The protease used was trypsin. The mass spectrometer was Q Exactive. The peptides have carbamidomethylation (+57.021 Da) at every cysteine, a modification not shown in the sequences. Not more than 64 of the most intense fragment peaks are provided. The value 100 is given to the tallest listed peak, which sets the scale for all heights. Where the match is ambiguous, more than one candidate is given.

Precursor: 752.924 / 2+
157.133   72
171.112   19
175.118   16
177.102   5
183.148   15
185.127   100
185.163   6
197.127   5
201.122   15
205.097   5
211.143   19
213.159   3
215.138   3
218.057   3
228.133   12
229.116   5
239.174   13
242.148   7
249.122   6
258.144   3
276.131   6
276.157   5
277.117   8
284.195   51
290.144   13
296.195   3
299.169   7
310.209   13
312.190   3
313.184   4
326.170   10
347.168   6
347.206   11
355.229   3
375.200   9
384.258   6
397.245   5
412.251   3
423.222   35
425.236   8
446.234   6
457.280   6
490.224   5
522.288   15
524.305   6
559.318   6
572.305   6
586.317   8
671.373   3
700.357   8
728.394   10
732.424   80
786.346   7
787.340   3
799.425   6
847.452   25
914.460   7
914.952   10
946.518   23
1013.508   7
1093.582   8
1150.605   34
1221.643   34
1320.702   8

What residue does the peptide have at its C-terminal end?
Lysine, i.e. K.

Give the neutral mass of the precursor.
1503.833 Da, where the mass equals 2 times (m/z − 1.00728).

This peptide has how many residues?
The peptide is 14 residues long.

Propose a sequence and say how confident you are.
AIVAGFVDPLVFEK [0.99]

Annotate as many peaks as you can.
157.133 a2, 171.112 internal VA, 177.102 internal GF-CO, 183.148 internal PL-CO, 185.127 b2, 185.163 internal IV-CO, 205.097 internal GF, 211.143 internal PL, 213.159 internal IV, 228.133 internal VAG, 249.122 internal FE-CO, 258.144 y2-H2O, 276.131 internal AGF, 276.157 y2, 277.117 internal FE, 284.195 b3, 310.209 internal PLV, 326.170 internal DPL, 355.229 b4, 375.200 internal VAGF, 384.258 a5, 412.251 b5, 423.222 y3, 425.236 internal VDPL, 457.280 internal PLVF, 522.288 y4, 559.318 b6, 586.317 internal PLVFE, 732.424 y6, 847.452 y7, 946.518 y8, 1093.582 y9, 1150.605 y10, 1221.643 y11, 1320.702 y12